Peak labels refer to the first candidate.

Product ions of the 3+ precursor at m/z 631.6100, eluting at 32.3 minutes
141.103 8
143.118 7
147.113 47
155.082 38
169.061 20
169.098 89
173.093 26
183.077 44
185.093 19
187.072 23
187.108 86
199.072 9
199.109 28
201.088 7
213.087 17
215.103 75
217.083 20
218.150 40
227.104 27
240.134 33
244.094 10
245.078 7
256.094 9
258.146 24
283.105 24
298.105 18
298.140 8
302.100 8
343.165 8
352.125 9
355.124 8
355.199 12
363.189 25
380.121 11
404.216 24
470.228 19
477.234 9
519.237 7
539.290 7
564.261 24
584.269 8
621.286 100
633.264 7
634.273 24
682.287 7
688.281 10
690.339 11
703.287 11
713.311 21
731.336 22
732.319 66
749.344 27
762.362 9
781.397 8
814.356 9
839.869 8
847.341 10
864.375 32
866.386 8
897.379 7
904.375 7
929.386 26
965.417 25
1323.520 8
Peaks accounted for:
147.113  y1
173.093  y3-H2O++
185.093  int. DP-CO
187.108  a2
199.072  int. TD-H2O
199.109  int. PE-CO
213.087  int. DP
215.103  b2
217.083  int. TD
227.104  int. PE
244.094  int. NE
258.146  y2-H2O
355.199  int. PEK
363.189  y3
470.228  int. DPEK
477.234  y4
564.261  y5
584.269  int. PEKDN
621.286  y6
713.311  int. PEKDNE
731.336  y7-H2O
732.319  y7-NH3
749.344  y7
847.341  y8-NH3
864.375  y8
965.417  y9
1323.520  y12
Interpretation: VDPEKDNETDQGSNSEK via the M+1 peak
Estimated probability: 0.85
Also possible: VDPEKDN(+0.98)ETDQGSNSEK 0.05
Modifications: none
Calculated monoisotopic mass: 1890.8079 Da
Intensity explained: 57%
Organism: Homo sapiens
Neutral mass: 1891.808 Da (M+1 peak)
Order not fixed by the main ion series: V1-D2, P3-K5, D6-E8, S15-E16

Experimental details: Sample source (organism): Homo sapiens. Experimental condition: material: eutopic endometrial stromal cells; clinical group: control (no endometriosis); method: SILAC spike-in standard, Q Exactive LC-MS/MS. Proteins were digested with trypsin. Method used for fragmentation: HCD.